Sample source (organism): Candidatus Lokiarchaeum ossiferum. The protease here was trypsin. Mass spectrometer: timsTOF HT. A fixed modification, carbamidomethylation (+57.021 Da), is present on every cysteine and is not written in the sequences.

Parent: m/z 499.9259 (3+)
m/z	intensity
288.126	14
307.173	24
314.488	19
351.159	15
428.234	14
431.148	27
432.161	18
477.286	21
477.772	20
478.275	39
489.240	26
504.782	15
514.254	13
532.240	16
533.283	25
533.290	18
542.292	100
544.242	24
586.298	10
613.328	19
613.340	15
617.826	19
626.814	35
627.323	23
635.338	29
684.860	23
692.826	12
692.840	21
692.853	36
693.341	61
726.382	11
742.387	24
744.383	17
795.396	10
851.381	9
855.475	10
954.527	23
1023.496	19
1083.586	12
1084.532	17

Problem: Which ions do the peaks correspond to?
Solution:
y(5)++: 307.173
y(7)++: 428.234
y(8)++: 477.772
y(9)-H2O++: 533.290
y(9)++: 542.292
b(4): 544.242
y(5): 613.340
y(10)-NH3++: 626.814
y(10)++: 635.338
y(11)++: 692.840
y(6): 742.387
y(7): 855.475
y(8): 954.527
y(9): 1083.586

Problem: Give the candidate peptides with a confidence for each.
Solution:
- IDWEVLEHISTR	99%

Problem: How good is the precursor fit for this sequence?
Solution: Theoretical m/z = 499.9281, thus error = -4.3 ppm.

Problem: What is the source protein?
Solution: GMP synthase [glutamine-hydrolyzing] (guaA, A0ABY6HYM2), residues 483 to 494.

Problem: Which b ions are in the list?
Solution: b4.

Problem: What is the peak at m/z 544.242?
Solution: The annotation at m/z 544.242 is b(4), which stands for the first 4 residues (IDWE), charge 1+.